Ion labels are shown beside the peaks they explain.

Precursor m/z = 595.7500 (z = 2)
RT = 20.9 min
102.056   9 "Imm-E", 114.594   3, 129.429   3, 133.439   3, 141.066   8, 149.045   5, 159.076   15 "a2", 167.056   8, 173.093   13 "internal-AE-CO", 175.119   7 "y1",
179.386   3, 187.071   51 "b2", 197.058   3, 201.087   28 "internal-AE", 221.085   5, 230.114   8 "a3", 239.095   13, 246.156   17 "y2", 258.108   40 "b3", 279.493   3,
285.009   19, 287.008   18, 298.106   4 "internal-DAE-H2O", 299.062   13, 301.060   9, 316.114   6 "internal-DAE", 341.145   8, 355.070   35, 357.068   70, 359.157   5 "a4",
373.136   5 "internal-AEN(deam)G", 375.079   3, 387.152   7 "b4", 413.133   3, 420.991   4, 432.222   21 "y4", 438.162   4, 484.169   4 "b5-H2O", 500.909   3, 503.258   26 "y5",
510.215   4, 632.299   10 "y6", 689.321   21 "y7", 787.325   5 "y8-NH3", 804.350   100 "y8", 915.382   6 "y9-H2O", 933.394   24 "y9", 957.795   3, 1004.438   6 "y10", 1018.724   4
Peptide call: ADAEN(deam)GEAGEAR
Match probability: 40%

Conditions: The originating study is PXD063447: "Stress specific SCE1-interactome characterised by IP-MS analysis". Organism of origin: Arabidopsis thaliana. Anti-GFP magnetic bead IP, SDS-PAGE in-gel trypsin/Lys-C digestion, reverse-phase nanoLC (C18, 90 min gradient) on Q Exactive Orbitrap, data-dependent top 20 HCD. The sample: material: root culture anti-GFP immunoprecipitate; genotype: pMDS1-SHR (GFP negative control line). Digested with trypsin. Acquisition was done on Q Exactive.